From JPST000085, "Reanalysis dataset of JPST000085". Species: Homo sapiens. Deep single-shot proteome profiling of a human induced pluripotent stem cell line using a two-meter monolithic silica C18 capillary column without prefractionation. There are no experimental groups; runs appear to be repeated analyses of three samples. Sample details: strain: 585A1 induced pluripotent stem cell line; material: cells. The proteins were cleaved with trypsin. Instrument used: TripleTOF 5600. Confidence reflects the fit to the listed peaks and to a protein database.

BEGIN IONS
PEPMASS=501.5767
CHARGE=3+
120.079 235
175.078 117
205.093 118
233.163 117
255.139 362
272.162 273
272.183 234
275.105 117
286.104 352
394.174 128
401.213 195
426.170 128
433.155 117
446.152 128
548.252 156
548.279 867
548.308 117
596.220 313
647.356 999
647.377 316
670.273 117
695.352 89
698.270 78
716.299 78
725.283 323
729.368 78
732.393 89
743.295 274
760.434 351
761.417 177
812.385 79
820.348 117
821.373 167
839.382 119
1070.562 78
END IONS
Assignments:
y5 647.356
y4 548.279
b3-H2O 286.104
y6 760.434
b6-H2O 725.283
b5 596.220
b6 743.295
imm(F) 120.079
y3 401.213
b4 433.155
y8 1070.562
Suggested sequence: DSTEYFIVFEPR
Conf.: 0.99
Calculated mass: 1501.7089 Da
Bond coverage: 6 of 11
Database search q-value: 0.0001
Protein match: Structural maintenance of chromosomes flexible hinge domain-containing protein 1 (SMCHD1, A6NHR9)
Location: 1585-1596
Stretches of unproven order: D1-E4, E10-R12